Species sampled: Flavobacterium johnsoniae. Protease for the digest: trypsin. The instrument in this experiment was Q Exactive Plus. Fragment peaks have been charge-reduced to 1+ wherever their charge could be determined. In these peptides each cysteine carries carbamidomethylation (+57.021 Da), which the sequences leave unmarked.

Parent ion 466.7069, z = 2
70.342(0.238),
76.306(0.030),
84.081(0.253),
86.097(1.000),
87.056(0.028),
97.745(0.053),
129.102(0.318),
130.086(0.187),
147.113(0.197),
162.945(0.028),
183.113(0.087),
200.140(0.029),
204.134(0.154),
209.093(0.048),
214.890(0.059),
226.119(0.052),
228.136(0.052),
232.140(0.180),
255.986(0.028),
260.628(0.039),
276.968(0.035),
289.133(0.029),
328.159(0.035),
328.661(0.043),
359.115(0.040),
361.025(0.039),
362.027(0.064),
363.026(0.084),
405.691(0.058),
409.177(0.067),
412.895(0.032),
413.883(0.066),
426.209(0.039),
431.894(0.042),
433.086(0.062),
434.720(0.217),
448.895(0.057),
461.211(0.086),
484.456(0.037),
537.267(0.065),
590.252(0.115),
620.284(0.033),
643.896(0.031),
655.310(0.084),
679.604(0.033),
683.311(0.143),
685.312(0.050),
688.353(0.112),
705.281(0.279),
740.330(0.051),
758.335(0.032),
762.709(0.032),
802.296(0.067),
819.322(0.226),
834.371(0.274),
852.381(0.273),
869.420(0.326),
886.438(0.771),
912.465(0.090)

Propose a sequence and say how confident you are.
LNDENDGR, 99%

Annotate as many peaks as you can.
- 86.097: immonium L/I
- 87.056: immonium N
- 200.140: a2
- 228.136: b2
- 232.140: y2
- 461.211: y4
- 590.252: y5
- 705.281: y6
- 802.296: y7-NH3
- 819.322: y7

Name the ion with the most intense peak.
The annotation at m/z 86.097 is immonium L/I, which stands for the immonium ion of leucine or isoleucine.

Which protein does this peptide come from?
Gliding motility-associated C-terminal domain-containing protein (BKM63_05945, A0A1J7BUM7), residues 5839 to 5846 (other genes whose proteins hold it: 1).